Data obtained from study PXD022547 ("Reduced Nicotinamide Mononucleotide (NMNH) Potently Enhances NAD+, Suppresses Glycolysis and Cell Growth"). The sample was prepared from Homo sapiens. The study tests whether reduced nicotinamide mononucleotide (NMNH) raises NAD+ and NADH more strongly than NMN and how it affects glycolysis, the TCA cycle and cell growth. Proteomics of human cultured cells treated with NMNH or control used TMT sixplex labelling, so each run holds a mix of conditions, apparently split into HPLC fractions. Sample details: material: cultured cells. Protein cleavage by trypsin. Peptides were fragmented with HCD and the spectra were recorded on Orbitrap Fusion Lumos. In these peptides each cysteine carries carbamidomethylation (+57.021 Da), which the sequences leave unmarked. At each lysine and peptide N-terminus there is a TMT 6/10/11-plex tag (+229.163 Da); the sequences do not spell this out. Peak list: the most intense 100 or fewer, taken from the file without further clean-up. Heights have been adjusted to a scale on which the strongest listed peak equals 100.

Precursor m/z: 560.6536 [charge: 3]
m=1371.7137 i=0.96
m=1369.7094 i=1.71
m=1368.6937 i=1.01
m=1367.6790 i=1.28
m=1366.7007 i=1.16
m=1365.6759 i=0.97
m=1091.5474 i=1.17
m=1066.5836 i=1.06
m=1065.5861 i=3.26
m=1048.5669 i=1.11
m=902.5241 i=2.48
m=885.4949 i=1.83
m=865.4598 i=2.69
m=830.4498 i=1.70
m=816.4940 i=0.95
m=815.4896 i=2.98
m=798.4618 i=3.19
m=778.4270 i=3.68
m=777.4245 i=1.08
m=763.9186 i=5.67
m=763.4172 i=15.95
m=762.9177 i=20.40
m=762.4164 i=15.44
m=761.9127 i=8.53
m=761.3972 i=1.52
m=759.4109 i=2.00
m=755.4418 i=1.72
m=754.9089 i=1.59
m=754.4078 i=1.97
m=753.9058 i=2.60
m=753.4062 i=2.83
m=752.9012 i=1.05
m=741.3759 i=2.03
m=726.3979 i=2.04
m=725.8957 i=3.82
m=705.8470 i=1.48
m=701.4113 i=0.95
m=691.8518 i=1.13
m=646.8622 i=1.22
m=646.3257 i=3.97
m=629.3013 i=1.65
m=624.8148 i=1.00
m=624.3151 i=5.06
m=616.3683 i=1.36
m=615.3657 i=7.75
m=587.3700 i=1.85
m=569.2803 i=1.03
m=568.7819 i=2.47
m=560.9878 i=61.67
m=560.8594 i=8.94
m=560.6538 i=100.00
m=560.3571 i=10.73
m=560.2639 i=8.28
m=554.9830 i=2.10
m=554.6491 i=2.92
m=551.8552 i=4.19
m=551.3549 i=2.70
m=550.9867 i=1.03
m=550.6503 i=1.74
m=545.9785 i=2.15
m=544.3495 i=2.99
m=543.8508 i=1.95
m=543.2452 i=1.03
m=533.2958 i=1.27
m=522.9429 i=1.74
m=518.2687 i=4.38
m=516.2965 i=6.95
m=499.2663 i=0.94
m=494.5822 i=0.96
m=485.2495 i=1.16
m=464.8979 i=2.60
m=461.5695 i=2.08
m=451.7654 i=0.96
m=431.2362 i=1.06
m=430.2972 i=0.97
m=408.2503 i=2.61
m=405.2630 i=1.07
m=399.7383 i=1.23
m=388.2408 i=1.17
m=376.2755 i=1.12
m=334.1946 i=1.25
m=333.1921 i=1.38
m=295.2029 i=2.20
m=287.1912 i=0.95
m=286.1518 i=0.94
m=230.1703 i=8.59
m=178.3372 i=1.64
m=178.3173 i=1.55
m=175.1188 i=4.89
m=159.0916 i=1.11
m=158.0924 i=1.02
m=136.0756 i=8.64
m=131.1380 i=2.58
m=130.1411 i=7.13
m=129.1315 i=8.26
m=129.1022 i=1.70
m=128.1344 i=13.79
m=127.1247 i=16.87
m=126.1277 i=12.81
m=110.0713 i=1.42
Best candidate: GTQVYSPEKGR
Confidence: 0.99
Competing matches: none
Calculated mass: 1678.9408 Da
Precursor error: -1.1 ppm
Backbone bonds with an ion: 8 of 10
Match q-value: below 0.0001
Measured neutral mass: 1678.939 Da
Stretches of unproven order: P7-E8, K9-G10
What each peak is: y1 175.1188 | y3²⁺ 295.2029 | y5 815.4896 | y5²⁺ 408.2503 | y6 902.5241 | y6²⁺ 451.7654 | y7 1065.5861 | y7²⁺ 533.2958 | y9²⁺ 646.8622 | b1 287.1912 | b2 388.2408 | b3 516.2965 | b4 615.3657 | b5 778.4270 | b6 865.4598 | b8 1091.5474 | y1-NH3 158.0924 | y4-NH3 701.4113 | y5-NH3 798.4618 | y5-NH3²⁺ 399.7383 | y6-NH3 885.4949 | y7-NH3 1048.5669 | b3-NH3 499.2663 | b5-NH3 761.3972 | a4 587.3700 | prec-H2O³⁺ 554.6491 | prec³⁺ 560.6538 | immonium Y 136.0756 | intact tag 230.1703 | tag reporter 126.1277 | tag reporter 127.1247 | tag reporter 128.1344 | tag reporter 129.1315 | tag reporter 130.1411 | tag reporter 131.1380 | prec-H2O³⁺+i 554.9830 | prec³⁺+i 560.9878 | b4+i 616.3683 | y5+i 816.4940 | y7+i 1066.5836